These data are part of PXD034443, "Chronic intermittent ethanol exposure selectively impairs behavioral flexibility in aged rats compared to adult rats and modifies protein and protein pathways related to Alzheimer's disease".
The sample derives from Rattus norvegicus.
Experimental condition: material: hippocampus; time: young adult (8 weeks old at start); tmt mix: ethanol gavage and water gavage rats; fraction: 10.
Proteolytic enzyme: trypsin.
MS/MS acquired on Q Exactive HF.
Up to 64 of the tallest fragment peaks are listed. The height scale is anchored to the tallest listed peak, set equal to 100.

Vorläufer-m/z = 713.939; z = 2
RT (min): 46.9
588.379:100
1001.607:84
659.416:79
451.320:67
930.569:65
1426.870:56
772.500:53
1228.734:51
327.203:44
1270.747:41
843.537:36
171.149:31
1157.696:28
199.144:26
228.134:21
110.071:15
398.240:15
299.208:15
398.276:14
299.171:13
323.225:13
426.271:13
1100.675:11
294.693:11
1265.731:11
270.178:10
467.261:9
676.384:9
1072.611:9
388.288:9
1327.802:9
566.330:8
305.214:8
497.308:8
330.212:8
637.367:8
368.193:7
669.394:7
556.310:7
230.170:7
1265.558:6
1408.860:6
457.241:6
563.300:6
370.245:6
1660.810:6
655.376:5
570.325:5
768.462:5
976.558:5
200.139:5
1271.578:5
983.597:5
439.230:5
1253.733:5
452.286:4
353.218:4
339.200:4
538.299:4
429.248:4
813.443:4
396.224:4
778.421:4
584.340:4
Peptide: VVAGVASALAHK(tmtpro) (0.99)
PTMs: a TMTpro tag on K12
Elemental formula: C58[13C]7H112N16[15N]2O17
Bonds covered: 11 of 11
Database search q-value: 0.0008
Observed mass: 1425.863 Da
Annotated peaks: 110.071 imm. H | 171.149 a2 | 199.144 b2 | 228.134 VAG internal | 270.178 b3 | 299.171 AGVA internal | 299.208 a4 | 305.214 tag ion | 327.203 b4 | 398.276 a5 | 426.271 b5 | 451.320 y1 | 497.308 b6 | 566.330 b7-H2O | 584.340 b7 | 588.379 y2 | 637.367 b8-H2O | 655.376 b8 | 659.416 y3 | 768.462 b9 | 772.500 y4 | 843.537 y5 | 930.569 y6 | 976.558 b11 | 983.597 y7-H2O | 1001.607 y7 | 1100.675 y8 | 1157.696 y9 | 1228.734 y10 | 1327.802 y11 | 1426.870 prec